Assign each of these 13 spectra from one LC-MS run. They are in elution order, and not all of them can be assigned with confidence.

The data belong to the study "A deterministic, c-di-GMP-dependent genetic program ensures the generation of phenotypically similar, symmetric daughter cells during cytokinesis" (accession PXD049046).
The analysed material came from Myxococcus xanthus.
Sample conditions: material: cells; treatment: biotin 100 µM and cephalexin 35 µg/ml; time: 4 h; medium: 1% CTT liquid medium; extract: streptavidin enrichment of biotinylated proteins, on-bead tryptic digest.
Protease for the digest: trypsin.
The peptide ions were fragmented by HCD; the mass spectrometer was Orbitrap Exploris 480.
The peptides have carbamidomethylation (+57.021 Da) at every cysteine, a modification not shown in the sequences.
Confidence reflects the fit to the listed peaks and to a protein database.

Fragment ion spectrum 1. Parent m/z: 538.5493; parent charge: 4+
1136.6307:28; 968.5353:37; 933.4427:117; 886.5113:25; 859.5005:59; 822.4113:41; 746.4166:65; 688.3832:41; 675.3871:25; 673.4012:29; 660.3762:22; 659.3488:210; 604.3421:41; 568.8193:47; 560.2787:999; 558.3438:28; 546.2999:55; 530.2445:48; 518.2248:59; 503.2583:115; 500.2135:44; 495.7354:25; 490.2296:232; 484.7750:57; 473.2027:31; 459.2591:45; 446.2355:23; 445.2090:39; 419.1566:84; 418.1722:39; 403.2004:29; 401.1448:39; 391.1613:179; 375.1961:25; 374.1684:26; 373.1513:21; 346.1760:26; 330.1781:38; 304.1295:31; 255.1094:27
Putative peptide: VAAPPPAATPAAPAPAAEKPVEK
Estimated probability: 60%
Explained peaks: 459.26 (y14^3+) | 484.78 (y9^2+) | 568.82 (y11^2+) | 604.34 (b7) | 675.39 (b8) | 688.38 (y14^2+) | 968.54 (y9) | 1136.63 (y11)

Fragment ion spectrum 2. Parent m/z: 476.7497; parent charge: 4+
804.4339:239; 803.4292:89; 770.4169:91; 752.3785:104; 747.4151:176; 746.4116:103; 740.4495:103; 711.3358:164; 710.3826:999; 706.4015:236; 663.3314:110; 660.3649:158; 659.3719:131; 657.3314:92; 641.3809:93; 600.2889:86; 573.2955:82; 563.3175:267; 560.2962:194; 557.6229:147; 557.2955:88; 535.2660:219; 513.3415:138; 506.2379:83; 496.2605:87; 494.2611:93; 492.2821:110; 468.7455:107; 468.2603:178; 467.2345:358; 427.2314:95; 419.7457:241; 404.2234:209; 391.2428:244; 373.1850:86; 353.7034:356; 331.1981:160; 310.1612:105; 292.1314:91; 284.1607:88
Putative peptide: none found

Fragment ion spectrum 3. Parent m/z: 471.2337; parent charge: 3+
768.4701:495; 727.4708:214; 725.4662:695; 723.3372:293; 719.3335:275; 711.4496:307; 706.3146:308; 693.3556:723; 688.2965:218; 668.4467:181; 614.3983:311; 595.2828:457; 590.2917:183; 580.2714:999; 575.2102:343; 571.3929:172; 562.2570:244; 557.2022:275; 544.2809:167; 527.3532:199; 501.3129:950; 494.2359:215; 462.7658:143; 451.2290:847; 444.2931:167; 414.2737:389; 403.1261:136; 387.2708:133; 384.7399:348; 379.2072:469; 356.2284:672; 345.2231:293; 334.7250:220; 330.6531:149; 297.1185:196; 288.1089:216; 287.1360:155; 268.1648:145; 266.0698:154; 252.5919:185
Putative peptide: FKENAELEFER
Estimated probability: 90%
Theoretical neutral mass: 1410.6779 Da
Share of listed intensity explained: 26%
Order not shown by the fragments: F1-A5, F9-R11
Explained peaks: 287.14 (y2-NH3) | 451.23 (y3) | 562.26 (y4-H2O) | 580.27 (y4) | 590.29 (b5) | 693.36 (y5) | 719.33 (b6)

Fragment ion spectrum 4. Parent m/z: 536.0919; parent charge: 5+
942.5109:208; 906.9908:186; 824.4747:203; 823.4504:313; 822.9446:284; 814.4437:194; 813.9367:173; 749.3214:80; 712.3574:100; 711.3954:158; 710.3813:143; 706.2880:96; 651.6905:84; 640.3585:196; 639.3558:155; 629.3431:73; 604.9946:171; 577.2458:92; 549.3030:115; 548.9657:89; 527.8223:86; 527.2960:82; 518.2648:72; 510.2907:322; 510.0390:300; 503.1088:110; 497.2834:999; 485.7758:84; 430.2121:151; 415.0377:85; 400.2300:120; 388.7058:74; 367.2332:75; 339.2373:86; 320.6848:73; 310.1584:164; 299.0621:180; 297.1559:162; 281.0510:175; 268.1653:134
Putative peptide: VHKDDVLGQLNRPATPAAPAQPAGPR
Estimated probability: 60%
Explained peaks: 297.16 (int. PAQ) | 388.71 (y8-NH3^2+) | 400.23 (y4) | 497.28 (y5) | 548.97 (b15^3+) | 549.30 (b15^3+ 13C) | 604.99 (b17^3+) | 813.94 (b15-H2O^2+) | 814.44 (b15-H2O^2+ 13C) | 822.94 (b15^2+) | 823.45 (b15^2+ 13C) | 906.99 (b17^2+) | 942.51 (b18^2+)

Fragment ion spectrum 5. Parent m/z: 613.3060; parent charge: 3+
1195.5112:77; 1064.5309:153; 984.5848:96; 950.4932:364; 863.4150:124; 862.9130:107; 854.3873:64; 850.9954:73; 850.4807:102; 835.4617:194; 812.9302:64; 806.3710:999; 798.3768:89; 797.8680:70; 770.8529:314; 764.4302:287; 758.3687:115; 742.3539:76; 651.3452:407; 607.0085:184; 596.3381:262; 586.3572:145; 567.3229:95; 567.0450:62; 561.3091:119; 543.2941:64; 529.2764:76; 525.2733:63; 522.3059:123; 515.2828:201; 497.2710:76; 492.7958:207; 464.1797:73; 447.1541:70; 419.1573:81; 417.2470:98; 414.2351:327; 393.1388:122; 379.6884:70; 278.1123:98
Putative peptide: no reliable match

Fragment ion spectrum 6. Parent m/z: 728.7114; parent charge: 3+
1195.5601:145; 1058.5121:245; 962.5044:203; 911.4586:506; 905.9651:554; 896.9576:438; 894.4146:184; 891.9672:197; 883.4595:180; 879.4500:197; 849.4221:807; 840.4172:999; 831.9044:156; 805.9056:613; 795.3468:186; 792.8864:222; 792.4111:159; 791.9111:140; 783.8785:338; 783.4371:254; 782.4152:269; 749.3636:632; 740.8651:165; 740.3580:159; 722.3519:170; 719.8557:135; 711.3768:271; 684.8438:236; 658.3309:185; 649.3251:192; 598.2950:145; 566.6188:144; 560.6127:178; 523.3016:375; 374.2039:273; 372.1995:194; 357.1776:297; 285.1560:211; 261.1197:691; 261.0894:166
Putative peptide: TGGRPELAEKEEAEISILQN
Estimated probability: 99%
Theoretical neutral mass: 2183.1070 Da
Share of listed intensity explained: 66%
Order not shown by the fragments: T1-R4, P5-E6, K10-E12, Q19-N20
Explained peaks: 261.12 (y2) | 357.18 (y3-NH3) | 372.20 (b4) | 374.20 (y3) | 598.30 (b6) | 649.33 (b12^2+) | 684.84 (b13^2+) | 711.38 (b7) | 740.36 (b14-H2O^2+) | 740.87 (b14-H2O^2+ 13C) | 749.36 (b14^2+) | 782.42 (b8) | 805.91 (b15^2+) | 840.42 (b16-H2O^2+) | 849.42 (b16^2+) | 883.46 (a9) | 896.96 (b17-H2O^2+) | 905.97 (b17^2+) | 911.46 (b9) | 962.50 (b18^2+)

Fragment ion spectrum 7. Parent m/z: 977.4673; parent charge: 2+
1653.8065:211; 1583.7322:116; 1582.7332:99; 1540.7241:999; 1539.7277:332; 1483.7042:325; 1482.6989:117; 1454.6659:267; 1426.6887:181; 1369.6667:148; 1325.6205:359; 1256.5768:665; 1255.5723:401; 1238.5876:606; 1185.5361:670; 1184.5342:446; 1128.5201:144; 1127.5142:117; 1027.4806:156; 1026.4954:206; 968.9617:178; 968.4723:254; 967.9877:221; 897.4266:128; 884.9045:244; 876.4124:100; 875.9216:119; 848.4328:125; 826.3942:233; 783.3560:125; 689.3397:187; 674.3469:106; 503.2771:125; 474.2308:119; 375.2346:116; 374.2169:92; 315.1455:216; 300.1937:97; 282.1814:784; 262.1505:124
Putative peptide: ALWQESPDSLHWEQAR as its M+1 isotope
Estimated probability: 99%
Theoretical neutral mass: 1951.9177 Da
Share of listed intensity explained: 23%
Order not shown by the fragments: A1-L2, P7-L10, W12-E13, Q14-R16
Explained peaks: 374.22 (y3) | 689.34 (y5) | 783.36 (y13-NH3^2+) | 826.39 (y6) | 884.90 (y14^2+) | 1238.59 (y10) | 1325.62 (y11) | 1454.67 (y12) | 1582.73 (y13) | 1583.73 (y13 13C)

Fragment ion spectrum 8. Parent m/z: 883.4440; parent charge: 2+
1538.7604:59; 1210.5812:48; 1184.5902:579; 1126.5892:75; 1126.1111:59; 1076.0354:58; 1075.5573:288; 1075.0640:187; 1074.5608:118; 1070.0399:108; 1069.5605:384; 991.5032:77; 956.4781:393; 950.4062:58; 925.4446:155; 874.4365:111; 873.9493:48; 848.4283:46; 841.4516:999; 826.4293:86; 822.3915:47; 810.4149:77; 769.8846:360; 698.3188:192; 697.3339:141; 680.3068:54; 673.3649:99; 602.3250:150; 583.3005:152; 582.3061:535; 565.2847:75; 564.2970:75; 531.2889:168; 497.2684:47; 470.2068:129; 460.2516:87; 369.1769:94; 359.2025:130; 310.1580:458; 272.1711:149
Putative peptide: TPVKEFLGADFQCPR as its M+1 isotope
Estimated probability: 40%
Other possibilities: DFTGGEFILTEQRPR (confidence 20%)
The fragments do not clearly separate these candidates.
Explained peaks (first sequence): 272.17 (y2) | 873.95 (prec-H2O^2+) | 874.44 (prec-NH3^2+) | 950.41 (y8) | 1210.58 (y10)

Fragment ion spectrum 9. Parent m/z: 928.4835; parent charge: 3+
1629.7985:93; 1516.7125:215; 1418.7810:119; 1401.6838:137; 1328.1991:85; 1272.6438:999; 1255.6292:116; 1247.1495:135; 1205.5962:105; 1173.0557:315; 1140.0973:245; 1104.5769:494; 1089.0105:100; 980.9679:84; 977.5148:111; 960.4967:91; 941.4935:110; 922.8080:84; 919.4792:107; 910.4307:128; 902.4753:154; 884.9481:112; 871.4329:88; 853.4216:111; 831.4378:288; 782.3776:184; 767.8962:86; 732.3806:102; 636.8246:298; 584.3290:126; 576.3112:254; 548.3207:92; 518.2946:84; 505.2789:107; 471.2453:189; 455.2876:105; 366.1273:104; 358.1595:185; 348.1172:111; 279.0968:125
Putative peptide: KYNVAPVSSPIEVQYAIAPGTAMVQK, carrying a sodium ion in place of a proton (+21.982 Da) at an undetermined site
Estimated probability: 40%
Explained peaks: 505.28 (b4) | 548.32 (a5) | 576.31 (b5) | 767.90 (b14^2+) | 831.44 (y8) | 884.95 (b16^2+) | 902.48 (y9) | 919.48 (y17^2+) | 922.81 (prec-NH3^3+) | 941.49 (b17^2+) | 1104.58 (b21^2+) | 1140.10 (b22^2+) | 1205.60 (b23^2+) | 1328.20 (y25^2+)

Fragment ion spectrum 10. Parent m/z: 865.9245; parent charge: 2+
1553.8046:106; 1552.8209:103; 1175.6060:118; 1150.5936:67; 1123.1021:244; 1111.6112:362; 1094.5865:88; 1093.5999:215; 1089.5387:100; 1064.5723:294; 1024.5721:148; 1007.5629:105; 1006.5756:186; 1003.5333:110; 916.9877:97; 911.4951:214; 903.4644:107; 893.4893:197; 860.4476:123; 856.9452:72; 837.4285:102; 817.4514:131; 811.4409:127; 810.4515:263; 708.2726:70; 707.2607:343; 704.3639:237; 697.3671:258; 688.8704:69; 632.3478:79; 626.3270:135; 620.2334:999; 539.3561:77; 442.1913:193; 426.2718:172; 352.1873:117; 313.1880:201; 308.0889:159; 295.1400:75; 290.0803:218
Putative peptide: HVFELALTLSPGSAEC
Estimated probability: 99%
Theoretical neutral mass: 1729.8345 Da
Share of listed intensity explained: 56%
Order not shown by the fragments: H1-L5, P11-A14
Explained peaks: 290.08 (y2-H2O) | 308.09 (y2) | 442.19 (int. PGSAE) | 620.23 (y6) | 626.33 (b5) | 697.37 (b6) | 707.26 (y7) | 810.45 (b7) | 893.49 (b8-H2O) | 911.50 (b8) | 1006.58 (b9-H2O) | 1024.57 (b9) | 1093.60 (b10-H2O) | 1111.61 (b10) | 1552.82 (b15)

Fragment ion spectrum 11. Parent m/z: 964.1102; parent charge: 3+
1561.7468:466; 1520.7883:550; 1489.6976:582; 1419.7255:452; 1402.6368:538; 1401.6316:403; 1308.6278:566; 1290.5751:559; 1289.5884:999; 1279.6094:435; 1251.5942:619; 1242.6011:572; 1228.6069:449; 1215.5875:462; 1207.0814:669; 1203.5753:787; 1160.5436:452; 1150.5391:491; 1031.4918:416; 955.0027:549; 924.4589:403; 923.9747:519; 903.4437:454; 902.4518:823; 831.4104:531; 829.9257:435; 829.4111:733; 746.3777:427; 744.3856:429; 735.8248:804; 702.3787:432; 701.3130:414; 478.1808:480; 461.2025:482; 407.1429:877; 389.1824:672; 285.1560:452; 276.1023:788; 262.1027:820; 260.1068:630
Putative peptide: M(+15.99)QMALESVDHTAASIEEEAEKIQANE
Estimated probability: 85%
Other possibilities: MQM(+15.99)ALESVDHTAASIEEEAEKIQANE (confidence 15%)
The fragments leave the site open.
Theoretical neutral mass: 2889.3008 Da
Share of listed intensity explained: 56%
Order not shown by the fragments: M1-Q2, E6-A13, S14-I15, K21-I22, N25-E26
Explained peaks (first sequence): 260.11 (int. QM) | 262.10 (y2) | 276.10 (b2) | 407.14 (b3) | 461.20 (y4) | 478.18 (b4) | 701.31 (b13^2+) | 702.38 (y6) | 735.82 (b14-H2O^2+) | 831.41 (y7) | 902.45 (y8) | 1031.49 (y9) | 1150.54 (y21^2+) | 1160.54 (y10) | 1207.08 (y22^2+) | 1242.60 (y23^2+) | 1279.61 (b23^2+) | 1289.59 (y11) | 1401.63 (b13) | 1402.64 (b13 13C) | 1489.70 (y13)

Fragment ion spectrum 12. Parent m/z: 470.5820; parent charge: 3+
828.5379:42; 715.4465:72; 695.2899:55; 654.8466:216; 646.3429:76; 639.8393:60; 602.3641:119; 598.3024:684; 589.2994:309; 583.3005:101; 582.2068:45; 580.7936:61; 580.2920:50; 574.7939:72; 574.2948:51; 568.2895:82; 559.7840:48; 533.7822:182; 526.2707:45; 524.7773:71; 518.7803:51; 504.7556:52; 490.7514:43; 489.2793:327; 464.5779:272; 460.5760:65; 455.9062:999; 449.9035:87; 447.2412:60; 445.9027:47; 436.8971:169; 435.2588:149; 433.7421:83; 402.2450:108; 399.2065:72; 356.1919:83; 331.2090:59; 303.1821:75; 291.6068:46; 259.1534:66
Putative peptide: TLEAEILLSAVGR with a calcium ion in place of two protons (+37.947 Da) (unlocalised)
Estimated probability: 90%
Explained peaks: 331.21 (y3) | 356.19 (y10^3+) | 399.21 (y11^3+) | 402.25 (y4) | 436.90 (y12^3+) | 464.58 (prec-H2O^3+) | 489.28 (y5) | 524.78 (y10-H2O^2+) | 533.78 (y10^2+) | 582.21 (b5) | 589.30 (y11-H2O^2+) | 598.30 (y11^2+) | 602.36 (y6) | 654.85 (y12^2+) | 695.29 (b6) | 715.45 (y7) | 828.54 (y8)

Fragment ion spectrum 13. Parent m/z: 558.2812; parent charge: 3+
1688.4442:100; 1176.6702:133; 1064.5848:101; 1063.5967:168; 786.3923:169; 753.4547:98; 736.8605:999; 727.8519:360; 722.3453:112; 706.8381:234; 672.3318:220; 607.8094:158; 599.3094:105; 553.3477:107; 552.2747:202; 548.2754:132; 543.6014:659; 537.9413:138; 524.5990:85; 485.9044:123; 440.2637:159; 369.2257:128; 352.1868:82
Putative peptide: TVEELFYSLLAPPR + a calcium ion in place of two protons (+37.947 Da) (site open)
Estimated probability: 90%
Explained peaks: 369.23 (y3) | 440.26 (y4) | 524.60 (y13^3+) | 552.27 (prec-H2O^3+) | 553.35 (y5) | 672.33 (y11^2+) | 727.85 (y12-H2O^2+) | 736.86 (y12^2+) | 753.45 (y7) | 786.39 (y13^2+) | 1063.60 (y9) | 1176.67 (y10)